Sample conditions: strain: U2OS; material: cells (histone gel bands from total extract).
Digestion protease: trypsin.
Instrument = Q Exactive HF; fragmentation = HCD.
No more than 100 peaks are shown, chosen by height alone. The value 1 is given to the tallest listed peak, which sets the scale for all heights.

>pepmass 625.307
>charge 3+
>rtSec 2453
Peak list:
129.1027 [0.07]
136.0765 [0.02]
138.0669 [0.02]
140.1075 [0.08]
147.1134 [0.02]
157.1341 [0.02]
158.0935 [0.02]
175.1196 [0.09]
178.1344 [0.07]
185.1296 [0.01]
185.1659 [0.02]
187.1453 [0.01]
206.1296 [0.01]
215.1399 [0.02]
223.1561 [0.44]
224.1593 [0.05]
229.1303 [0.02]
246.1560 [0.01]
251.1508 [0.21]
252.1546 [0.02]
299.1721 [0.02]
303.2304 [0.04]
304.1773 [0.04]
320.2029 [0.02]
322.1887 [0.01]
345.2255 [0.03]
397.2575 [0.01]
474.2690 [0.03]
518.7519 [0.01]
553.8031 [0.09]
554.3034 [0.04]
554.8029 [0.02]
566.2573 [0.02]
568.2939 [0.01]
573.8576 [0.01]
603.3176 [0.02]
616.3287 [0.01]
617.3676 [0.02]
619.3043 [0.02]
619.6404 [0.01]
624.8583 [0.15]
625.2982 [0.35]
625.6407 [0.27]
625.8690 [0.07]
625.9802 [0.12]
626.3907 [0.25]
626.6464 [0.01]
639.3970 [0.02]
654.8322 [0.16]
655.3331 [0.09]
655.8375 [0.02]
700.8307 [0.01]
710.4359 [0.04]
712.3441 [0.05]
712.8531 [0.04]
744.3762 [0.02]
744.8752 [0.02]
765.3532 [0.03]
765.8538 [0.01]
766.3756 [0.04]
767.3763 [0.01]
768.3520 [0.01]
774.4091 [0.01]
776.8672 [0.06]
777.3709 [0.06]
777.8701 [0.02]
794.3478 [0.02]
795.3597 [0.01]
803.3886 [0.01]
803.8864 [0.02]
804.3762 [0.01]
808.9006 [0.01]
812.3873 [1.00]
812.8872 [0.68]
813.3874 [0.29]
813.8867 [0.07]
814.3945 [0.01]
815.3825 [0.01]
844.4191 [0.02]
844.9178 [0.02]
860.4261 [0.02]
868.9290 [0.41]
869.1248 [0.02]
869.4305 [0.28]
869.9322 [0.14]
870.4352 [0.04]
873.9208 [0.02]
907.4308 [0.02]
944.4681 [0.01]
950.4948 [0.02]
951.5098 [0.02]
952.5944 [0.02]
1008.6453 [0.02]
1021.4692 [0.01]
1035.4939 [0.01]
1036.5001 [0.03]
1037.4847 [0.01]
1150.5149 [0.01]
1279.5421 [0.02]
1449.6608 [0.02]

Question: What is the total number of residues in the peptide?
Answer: A total of 15 residues.

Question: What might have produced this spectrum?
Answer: HIAEDSDRK(+56.03)YEEVAR [high]

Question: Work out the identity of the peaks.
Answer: 136.0765 is immonium Y; 157.1341 is IA-CO internal; 158.0935 is y1-NH3; 175.1196 is y1; 185.1296 is IA internal; 223.1561 is a2; 224.1593 is a2 M+1; 229.1303 is y2-NH3; 246.1560 is y2; 251.1508 is b2; 252.1546 is b2 M+1; 304.1773 is b3-H2O; 322.1887 is b3; 345.2255 is y3; 474.2690 is y4; 553.8031 is y8 2+; 554.3034 is y8 2+ M+1; 554.8029 is y8 2+ M+2; 566.2573 is b5; 603.3176 is y5; 619.3043 is parent-H2O 3+; 619.6404 is parent-H2O 3+ M+1; 654.8322 is y10 2+; 655.3331 is y10 2+ M+1; 655.8375 is y10 2+ M+2; 700.8307 is b11 2+; 712.3441 is y11 2+; 765.3532 is b12 2+; 765.8538 is b12 2+ M+1; 766.3756 is y6; 767.3763 is y6 M+1; 768.3520 is y12-NH3 2+; 776.8672 is y12 2+; 777.3709 is y12 2+ M+1; 777.8701 is y12 2+ M+2; 803.3886 is y13-H2O 2+; 803.8864 is y13-H2O 2+ M+1; 812.3873 is y13 2+; 812.8872 is y13 2+ M+1; 813.3874 is y13 2+ M+2; 813.8867 is y13 2+ M+3; 868.9290 is y14 2+; 869.4305 is y14 2+ M+1; 869.9322 is y14 2+ M+2; 870.4352 is y14 2+ M+3; 950.4948 is y7

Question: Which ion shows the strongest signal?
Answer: Ion: y13 2+. m/z: 812.3873. Corresponds to the last 13 residues (AEDSDRKYEEVAR), charge 2+.

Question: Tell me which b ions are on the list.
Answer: b2, b3, b5, b11 and b12.